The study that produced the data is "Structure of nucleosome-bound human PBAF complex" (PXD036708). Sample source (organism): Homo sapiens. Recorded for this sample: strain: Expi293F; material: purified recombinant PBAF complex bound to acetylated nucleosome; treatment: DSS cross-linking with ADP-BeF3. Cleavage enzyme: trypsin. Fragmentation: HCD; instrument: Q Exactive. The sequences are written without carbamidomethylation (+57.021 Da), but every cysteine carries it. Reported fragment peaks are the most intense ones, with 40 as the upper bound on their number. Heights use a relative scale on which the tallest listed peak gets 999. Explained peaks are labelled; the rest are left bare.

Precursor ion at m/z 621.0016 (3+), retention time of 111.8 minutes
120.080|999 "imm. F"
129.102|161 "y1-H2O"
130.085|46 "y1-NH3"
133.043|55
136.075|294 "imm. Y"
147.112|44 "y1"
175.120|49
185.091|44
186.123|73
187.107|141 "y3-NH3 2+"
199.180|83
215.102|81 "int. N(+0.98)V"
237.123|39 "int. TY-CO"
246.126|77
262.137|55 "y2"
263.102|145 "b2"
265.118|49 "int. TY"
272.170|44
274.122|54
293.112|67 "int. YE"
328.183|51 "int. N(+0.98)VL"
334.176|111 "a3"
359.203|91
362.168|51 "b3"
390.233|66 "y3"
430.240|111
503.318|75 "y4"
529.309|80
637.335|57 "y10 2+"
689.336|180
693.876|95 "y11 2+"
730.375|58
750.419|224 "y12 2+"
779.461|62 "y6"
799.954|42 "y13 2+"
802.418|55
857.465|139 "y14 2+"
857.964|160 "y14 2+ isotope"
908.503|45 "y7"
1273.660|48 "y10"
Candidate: FN(+0.98)VLLTTYEYIIKDK, 0.99
Mods: deamidation on N2 | Backbone bonds with an ion: 11 of 14 | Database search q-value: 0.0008 | Order taken from the database: T6-Y8, Y10-I11